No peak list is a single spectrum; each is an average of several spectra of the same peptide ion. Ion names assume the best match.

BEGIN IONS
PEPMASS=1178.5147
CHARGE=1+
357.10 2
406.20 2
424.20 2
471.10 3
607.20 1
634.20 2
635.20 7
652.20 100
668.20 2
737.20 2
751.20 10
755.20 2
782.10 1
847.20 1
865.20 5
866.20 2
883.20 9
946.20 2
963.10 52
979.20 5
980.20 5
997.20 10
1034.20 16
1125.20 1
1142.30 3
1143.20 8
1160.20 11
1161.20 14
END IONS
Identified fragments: 652.20 [y5]; 751.20 [y6 +V]; 963.10 [y8 +PD]; 1034.20 [y9 +A]; 883.20 [b9]; 997.20 [b10 +N]; 865.20 [b9-18]; 979.20 [b10-18]; 1160.20 [precursor-18]; 1161.20 [precursor-17]; 866.20 [b9-18 iso1]
Proposed peptide: GSAPDVPMQNY
ID confidence: 99%
Other candidates: none found
Molecular formula: C50H75N13O18S
Calculated monoisotopic mass: 1177.5074 Da
Explained intensity: 84%
Bond coverage: 6 of 10
Protein match: Vitellogenin-2 (VTG2, P02845)
Position in protein: 272-282
Species: Gallus gallus
Stretches of unproven order: G1-S2, P4-D5, P7-Q9

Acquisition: The biological source of the sample is Gallus gallus. Fragmented by CID. Fragment masses are of low resolution, good to about 0.5 m/z.